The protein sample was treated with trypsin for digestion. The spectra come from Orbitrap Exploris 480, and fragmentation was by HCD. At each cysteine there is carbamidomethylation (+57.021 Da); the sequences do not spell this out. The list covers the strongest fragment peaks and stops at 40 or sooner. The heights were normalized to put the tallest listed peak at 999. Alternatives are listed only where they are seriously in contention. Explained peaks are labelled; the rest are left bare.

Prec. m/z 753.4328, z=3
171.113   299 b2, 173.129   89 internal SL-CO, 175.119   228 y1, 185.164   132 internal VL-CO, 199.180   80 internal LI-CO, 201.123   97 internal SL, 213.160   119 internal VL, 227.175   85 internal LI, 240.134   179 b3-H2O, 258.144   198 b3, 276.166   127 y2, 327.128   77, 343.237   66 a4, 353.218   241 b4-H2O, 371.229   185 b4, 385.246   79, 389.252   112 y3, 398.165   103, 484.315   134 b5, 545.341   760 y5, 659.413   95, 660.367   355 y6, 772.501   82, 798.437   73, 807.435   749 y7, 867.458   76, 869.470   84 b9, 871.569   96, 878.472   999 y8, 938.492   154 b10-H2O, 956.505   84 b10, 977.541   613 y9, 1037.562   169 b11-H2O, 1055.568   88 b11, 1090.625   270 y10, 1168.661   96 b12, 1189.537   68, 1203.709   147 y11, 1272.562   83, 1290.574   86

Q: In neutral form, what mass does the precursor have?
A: It comes to 2257.277 Da, via (m/z − 1.00728) × 3.

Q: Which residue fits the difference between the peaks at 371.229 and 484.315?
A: Spacing 113.086 -> leucine or isoleucine (L/I), residue mass 113.084.

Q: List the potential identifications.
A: AVSLIGQAESVLLVAFDGVLTR
ID confidence: almost certain

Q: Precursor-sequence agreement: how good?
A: The expected m/z is 753.4300, making the error +3.7 ppm.

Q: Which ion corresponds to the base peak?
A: Peak m/z 878.472 -> y8: the last 8 residues (AFDGVLTR), charge 1+.

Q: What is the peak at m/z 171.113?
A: m/z 171.113 corresponds to b2, i.e. the first 2 residues (AV), charge 1+.